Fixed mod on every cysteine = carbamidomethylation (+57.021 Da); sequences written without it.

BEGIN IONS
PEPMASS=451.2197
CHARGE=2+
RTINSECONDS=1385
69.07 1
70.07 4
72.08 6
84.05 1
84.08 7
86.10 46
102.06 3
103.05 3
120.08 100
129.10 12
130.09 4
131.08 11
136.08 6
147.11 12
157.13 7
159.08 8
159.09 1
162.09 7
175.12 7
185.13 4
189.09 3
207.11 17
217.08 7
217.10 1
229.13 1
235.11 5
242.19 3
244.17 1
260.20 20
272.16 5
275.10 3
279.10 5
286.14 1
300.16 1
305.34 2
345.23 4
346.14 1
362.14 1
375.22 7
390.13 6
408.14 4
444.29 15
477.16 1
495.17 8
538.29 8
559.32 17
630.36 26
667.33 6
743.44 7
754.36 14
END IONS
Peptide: FSEYDLK 0.99
Modifications: none
Elemental formula: C42H60N8O14
Calculated mass: 900.4229 Da
Mass error: +2.2 ppm
Residues whose order the peaks leave open: none
Peak annotations: {"y1 +K": 147.11, "y2 +L": 260.20, "y3 +D": 375.22, "y4 +Y": 538.29, "y5 +E": 667.33, "y6 +S": 754.36, "b2 +FS": 235.11, "y1-18": 129.10, "y1-17": 130.09, "y2-18": 242.19, "b3-18": 346.14, "a2": 207.11, "int YD": 279.10, "int EYD-18": 390.13, "int EYD": 408.14, "int SEYD": 495.17, "Imm-E-18": 84.05, "Imm-K-17": 84.08, "Imm-L/I": 86.10, "Imm-E": 102.06, "Imm-F": 120.08, "Imm-Y": 136.08}
Likely interfering peptide: SAIADVVAR (2+), giving b2 159.08, y1 175.12, b3 272.16, y3 345.23, y4 444.29, y5 559.32, y6 630.36, y7 743.44

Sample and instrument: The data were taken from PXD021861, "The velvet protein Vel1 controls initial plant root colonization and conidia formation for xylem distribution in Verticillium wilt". Taxonomy: Verticillium dahliae JR2. Recorded for this sample: strain: JR2; material: vegetative mycelium; medium: potato dextrose medium; time: 72 h growth; extract: GFP-Trap affinity pull-down eluate. The digesting enzyme was trypsin. The spectra come from Q Exactive HF, and fragmentation was by HCD.